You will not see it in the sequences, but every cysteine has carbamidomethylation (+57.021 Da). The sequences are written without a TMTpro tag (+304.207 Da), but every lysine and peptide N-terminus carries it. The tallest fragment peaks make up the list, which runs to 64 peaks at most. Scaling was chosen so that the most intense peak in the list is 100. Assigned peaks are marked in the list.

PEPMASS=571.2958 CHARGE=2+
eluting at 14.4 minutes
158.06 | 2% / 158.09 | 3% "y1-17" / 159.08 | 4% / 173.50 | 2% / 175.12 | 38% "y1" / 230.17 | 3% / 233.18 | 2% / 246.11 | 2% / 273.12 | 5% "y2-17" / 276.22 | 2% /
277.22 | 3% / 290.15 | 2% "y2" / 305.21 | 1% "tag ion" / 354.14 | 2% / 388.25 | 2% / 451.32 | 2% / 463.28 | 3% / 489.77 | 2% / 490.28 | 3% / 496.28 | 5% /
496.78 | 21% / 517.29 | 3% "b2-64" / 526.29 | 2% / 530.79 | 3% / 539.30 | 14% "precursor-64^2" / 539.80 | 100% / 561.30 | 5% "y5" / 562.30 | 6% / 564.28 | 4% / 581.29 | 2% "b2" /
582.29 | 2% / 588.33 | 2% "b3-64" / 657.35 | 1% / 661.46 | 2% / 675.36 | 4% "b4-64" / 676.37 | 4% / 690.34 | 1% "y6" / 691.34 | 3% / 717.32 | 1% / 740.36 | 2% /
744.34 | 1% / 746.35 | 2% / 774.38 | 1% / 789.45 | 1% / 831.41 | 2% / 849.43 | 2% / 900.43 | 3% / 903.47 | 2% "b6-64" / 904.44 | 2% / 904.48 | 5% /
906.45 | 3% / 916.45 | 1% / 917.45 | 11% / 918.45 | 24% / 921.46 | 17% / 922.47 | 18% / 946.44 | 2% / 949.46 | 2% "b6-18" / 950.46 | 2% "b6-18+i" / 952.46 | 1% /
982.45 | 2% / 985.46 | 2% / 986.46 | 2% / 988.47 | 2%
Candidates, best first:
#1 M(+15.99)EASIDR (fairly confident)
Formula: C40[13C]7H81N11[15N]2O17S
Calculated monoisotopic mass: 1140.5770 Da
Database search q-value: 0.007
From protein: Guanine nucleotide-binding protein subunit gamma (Gng2, A6KKL4)
Residues: 21-27
Species: Rattus norvegicus
Observed mass: 1140.577 Da

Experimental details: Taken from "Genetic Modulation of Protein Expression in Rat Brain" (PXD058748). Species sampled: Rattus norvegicus. The sample: material: whole brain. Protein cleavage by trypsin. Spectra from Orbitrap Fusion, fragmentation method HCD.